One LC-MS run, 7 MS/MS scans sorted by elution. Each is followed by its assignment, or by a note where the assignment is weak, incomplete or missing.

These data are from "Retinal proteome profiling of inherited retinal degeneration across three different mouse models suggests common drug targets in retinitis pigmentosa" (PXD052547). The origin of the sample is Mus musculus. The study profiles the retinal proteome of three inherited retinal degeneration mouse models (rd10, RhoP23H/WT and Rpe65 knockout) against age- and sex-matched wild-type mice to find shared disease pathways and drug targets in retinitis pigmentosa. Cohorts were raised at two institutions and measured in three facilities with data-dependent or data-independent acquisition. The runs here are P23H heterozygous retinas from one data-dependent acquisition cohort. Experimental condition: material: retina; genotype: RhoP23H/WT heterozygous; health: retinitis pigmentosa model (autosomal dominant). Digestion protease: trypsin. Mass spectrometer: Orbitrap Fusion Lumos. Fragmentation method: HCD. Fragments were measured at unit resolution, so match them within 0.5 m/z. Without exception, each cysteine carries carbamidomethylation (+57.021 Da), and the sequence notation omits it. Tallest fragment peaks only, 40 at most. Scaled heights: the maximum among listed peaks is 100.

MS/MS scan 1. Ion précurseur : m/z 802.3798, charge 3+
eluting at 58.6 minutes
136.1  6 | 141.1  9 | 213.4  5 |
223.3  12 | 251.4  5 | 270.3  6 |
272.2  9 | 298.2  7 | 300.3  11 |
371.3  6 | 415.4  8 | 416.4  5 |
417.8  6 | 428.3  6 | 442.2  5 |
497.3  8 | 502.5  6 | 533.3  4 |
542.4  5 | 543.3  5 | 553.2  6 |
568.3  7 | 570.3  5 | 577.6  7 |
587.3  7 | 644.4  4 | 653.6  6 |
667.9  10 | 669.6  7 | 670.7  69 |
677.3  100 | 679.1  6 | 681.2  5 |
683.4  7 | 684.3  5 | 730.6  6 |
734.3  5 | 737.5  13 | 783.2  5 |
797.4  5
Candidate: IWDYTQDACVSTLN[+0.9840]GHTAPVR (65%); IWDYTQ[+0.9840]DACVSTLNGHTAPVR (10%); none of these (25%)
Neutral mass: 2404.118 Da
Peak labels for the leading candidate: 136.1 -> imm Y | 272.2 -> a2 or y5++ | 300.3 -> b2 | 371.3 -> y3 | 415.4 -> b3 | 442.2 -> y4 | 543.3 -> y5 | 670.7 -> b11++ | 737.5 -> y7

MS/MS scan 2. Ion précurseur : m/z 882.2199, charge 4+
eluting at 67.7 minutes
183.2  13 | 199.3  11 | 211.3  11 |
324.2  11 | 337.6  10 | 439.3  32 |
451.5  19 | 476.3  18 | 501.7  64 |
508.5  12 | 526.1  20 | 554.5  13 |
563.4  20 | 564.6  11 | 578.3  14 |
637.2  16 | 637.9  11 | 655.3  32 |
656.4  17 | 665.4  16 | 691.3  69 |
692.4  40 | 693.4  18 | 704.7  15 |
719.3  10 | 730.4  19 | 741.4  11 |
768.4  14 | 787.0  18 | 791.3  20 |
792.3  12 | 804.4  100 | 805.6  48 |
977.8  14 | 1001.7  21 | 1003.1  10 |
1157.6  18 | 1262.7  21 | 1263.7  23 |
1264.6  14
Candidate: LIQHAQIPPEDSEIITNM[+15.9949]AHLGVPIVTDSTLR as its M+1 isotope (85%); none of these (15%)
Neutral mass: 3524.850 Da (M+1 peak)
Stretches of unproven order: L1-A5, P9-S12, E13-I14, I15-L21, G22-V23, P24-I25, T27-D28, S29-R32
Peak labels: 451.5 -> b8++ | 476.3 -> y4 | 501.7 -> y9++ | 563.4 -> b5 | 665.4 -> b12++ | 691.3 -> b6 | 692.4 -> y6 | 693.4 -> y6 iso1 | 791.3 -> y7 | 792.3 -> y7 iso1 | 804.4 -> b7 | 805.6 -> b7 iso1 | 977.8 -> y18++ | 1001.7 -> y9 | 1157.6 -> y11 | 1262.7 -> b23++

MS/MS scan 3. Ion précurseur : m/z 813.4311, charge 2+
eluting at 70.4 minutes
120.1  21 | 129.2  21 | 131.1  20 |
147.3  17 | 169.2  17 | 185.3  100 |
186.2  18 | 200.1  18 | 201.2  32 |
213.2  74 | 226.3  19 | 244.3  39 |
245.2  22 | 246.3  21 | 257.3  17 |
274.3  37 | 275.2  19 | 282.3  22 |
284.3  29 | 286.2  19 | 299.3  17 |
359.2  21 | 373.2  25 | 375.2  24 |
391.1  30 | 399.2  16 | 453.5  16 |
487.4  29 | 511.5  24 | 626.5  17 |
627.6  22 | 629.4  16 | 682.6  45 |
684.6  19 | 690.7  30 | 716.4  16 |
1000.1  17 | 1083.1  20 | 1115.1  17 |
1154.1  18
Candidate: VIAN[+0.9840]LDYSDFQIVK (60%); VIANLDYSDFQIVK as its M+1 isotope (25%); VIANLDYSDFQ[+0.9840]IVK (10%)
Neutral mass: 1624.848 Da
Peak labels for the leading candidate: 120.1 -> imm F | 129.2 -> y1-H2O | 147.3 -> y1 | 185.3 -> a2 | 213.2 -> b2 | 284.3 -> b3 | 359.2 -> y3 | 399.2 -> b4 | 487.4 -> y4 | 627.6 -> b6

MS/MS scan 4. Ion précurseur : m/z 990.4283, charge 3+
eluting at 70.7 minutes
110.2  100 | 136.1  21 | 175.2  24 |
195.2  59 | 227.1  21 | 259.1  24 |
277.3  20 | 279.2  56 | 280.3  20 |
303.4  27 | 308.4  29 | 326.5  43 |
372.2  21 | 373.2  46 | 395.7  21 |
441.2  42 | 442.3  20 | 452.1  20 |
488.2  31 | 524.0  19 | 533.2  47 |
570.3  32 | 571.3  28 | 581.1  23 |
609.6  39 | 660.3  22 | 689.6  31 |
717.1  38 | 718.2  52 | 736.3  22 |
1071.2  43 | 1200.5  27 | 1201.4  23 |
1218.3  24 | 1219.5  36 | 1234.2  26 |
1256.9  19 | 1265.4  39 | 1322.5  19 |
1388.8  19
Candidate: HGMDEFISSNPCN[+0.9840]FDHASLFEMVQR (25%); HGMDEFISSN[+0.9840]PCNFDHASLFEMVQR (20%); none of these (55%)
Neutral mass: 2968.263 Da
Peak labels for the leading candidate: 110.2 -> imm H | 175.2 -> y1 | 195.2 -> b2 | 303.4 -> y2 | 441.2 -> b4 | 533.2 -> y4 | 570.3 -> b5 | 609.6 -> y10++ | 1200.5 -> y20++ or y10-NH3 | 1219.5 -> b21++ | 1265.4 -> y21++ | 1322.5 -> y22++

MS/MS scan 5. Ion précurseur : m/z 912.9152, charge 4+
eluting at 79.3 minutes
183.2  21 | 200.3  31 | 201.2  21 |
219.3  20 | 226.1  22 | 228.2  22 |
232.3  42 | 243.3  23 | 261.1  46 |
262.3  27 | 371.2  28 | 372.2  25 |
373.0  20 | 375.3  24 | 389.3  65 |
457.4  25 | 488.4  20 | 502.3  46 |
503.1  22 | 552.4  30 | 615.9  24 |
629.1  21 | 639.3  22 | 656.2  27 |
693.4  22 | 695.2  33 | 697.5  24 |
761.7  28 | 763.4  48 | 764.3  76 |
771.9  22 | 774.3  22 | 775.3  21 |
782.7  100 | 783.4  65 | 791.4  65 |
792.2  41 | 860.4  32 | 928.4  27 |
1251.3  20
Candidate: ACEPIIQNFCHDVADNQIDSGDLMECLIQNK as its M+1 isotope (45%); none of these (55%)
Neutral mass: 3647.632 Da (M+1 peak)
Peak labels: 232.3 -> b2 | 261.1 -> y2 | 371.2 -> y3-H2O | 389.3 -> y3 | 502.3 -> y4

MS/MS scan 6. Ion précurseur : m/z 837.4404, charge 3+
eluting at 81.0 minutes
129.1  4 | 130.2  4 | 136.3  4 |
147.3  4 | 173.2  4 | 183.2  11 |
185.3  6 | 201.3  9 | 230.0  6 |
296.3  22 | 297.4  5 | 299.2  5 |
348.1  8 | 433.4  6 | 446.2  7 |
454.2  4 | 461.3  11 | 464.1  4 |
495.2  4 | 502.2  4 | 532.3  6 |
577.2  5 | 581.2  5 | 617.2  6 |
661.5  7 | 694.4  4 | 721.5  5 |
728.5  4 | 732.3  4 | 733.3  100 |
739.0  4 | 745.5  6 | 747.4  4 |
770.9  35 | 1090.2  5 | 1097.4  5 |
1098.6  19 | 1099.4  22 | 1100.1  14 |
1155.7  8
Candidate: VTLPSYLANGGDGFQMIKDELLK as its M+1 isotope (85%); none of these (15%)
Neutral mass: 2509.299 Da (M+1 peak)
Stretches of unproven order: V1-T2, P4-G10, G11-I17, K18-D19, E20-L22
Peak labels: 129.1 -> y1-H2O | 130.2 -> y1-NH3 | 136.3 -> imm Y | 147.3 -> y1 | 173.2 -> a2 | 183.2 -> b2-H2O | 201.3 -> b2 | 296.3 -> b3-H2O | 502.2 -> y4 | 728.5 -> y6-NH3 | 745.5 -> y6 | 747.4 -> y13++ | 770.9 -> y21+++ | 1098.6 -> y20++

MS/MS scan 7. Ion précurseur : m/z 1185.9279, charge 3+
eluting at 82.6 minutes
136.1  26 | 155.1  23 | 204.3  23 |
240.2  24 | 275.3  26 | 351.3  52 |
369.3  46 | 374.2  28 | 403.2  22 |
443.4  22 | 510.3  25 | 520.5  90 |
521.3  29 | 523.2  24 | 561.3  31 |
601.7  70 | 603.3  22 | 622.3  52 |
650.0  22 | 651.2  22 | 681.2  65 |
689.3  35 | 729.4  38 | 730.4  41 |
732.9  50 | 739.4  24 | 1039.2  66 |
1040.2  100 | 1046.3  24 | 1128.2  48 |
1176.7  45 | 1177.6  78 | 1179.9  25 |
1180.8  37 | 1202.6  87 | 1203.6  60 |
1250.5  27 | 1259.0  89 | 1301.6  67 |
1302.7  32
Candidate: GFFN[+0.9840]ALHSELGQYPGITFCNVYPGPVQSDIVK (50%); GFFNALHSELGQYPGITFCNVYPGPVQSDIVK as its M+1 isotope (10%); GFFNALHSELGQ[+0.9840]YPGITFCNVYPGPVQSDIVK (5%); none of these (35%)
Neutral mass: 3554.762 Da
Peak labels for the leading candidate: 136.1 -> imm Y | 443.4 -> y8++ | 561.3 -> y5 | 601.7 -> y11++ | 651.2 -> b6 | 689.3 -> y6 | 1046.3 -> y19++ | 1128.2 -> b20++ | 1177.6 -> b21++ | 1179.9 -> precursor-H2O+++ | 1202.6 -> y11 | 1203.6 -> y11 iso1 | 1250.5 -> b22-NH3++ or b22-H2O++ | 1259.0 -> b22++ | 1301.6 -> y12 | 1302.7 -> y12 iso1